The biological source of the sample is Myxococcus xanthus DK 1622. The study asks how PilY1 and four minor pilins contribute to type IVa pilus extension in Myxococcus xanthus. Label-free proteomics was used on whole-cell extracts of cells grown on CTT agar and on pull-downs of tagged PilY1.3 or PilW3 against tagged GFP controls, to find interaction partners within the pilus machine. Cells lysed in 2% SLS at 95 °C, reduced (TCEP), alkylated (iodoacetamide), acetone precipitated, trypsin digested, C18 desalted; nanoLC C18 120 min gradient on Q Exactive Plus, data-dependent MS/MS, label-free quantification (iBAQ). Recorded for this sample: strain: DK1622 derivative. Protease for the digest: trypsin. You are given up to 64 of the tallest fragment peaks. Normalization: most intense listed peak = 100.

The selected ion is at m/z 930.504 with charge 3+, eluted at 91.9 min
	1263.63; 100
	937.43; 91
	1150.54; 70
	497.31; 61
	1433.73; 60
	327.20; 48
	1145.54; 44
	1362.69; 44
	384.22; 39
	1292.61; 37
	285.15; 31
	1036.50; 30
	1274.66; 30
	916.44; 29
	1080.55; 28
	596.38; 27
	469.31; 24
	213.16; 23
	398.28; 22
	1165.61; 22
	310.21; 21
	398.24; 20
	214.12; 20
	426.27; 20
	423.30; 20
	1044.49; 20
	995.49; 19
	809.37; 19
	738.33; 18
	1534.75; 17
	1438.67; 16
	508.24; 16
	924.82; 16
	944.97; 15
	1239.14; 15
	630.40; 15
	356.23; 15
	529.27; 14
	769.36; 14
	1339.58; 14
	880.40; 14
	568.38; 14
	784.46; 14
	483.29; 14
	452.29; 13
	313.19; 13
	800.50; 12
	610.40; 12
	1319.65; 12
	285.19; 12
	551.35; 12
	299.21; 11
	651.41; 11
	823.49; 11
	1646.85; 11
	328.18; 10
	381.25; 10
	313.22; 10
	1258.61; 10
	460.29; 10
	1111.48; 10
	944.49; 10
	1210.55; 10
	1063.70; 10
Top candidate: KLAFGLGLTGPTVNKFTQFC[Carbamidomethyl]SALYR (0.90)
Elemental formula: C129H201N33O34S
Calculated mass: 2788.4734 Da
Explained intensity: 24%
Cleavages seen: 12 of 24
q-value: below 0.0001
Organism: Myxococcus xanthus
Stretches of unproven order: K1-L2, G5-L6, G7-L8, G10-V13, N14-K15, C20-R25
Fragment assignments:
1145.54 y9
1292.61 y10
1274.66 y23²⁺
916.44 y7
1080.55 y19²⁺
1165.61 y21²⁺
1044.49 y8
995.49 y17²⁺
1534.75 y12
924.82 precursor-NH3³⁺
944.97 y16²⁺
1239.14 y22²⁺
630.40 b6
769.36 y6
800.50 b8
313.22 b3
460.29 b4
Another precursor seems to contribute: LVGGVAVINVGAATETEMK, 2+, precursor 930.00. Ions: b2 213.16, b4 327.20, b5 426.27, b6 497.31, y4 508.24, b7 596.38, y6 738.33, y9 937.43, y10 1036.50, y11 1150.54, y12 1263.63, y13 1362.69, y14 1433.73, y17 1646.85